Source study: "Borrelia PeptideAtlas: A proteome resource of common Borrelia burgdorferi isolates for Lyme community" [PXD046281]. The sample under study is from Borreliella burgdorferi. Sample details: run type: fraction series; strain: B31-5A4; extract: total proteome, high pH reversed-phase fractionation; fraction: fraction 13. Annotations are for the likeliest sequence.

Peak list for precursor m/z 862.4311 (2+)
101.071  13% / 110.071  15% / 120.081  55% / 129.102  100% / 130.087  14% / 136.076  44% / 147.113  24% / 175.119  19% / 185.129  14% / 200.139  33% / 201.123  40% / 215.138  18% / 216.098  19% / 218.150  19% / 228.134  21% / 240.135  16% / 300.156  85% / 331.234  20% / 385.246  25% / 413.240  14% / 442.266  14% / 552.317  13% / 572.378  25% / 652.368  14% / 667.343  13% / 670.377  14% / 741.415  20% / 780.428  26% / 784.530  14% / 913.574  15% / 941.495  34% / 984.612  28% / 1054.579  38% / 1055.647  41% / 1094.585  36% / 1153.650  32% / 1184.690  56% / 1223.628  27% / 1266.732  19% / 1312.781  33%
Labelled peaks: -
Best match: no peptide assigned